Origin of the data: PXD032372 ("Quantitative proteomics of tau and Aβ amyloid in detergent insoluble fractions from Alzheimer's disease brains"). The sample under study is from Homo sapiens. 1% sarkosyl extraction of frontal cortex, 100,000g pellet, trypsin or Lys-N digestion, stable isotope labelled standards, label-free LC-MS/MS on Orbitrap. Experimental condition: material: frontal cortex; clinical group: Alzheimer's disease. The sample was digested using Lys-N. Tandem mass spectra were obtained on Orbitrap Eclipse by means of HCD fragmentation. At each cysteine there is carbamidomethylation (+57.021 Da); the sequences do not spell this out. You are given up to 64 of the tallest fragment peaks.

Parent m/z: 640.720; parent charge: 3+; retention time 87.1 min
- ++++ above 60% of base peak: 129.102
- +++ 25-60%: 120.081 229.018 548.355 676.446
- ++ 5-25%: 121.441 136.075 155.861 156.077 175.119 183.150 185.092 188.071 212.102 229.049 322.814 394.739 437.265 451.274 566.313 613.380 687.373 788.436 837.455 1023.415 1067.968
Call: KRNFLELTELKFILR (confidence 0.90)
Elemental formula: C90H150N24O22 | Intensity explained: 32% | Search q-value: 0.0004 | From protein: V-type proton ATPase 116 kDa subunit a 1 (ATP6V0A1, Q93050) | Taxon: Homo sapiens | Precursor neutral mass: 1919.138 Da | Order taken from the database: K1-E6, T8-E9, F12-L14
Fragment matches:
120.081  immonium F
548.355  y4+
676.446  y5+
788.436  b6+
566.313  b9++
175.119  y1+
451.274  b7++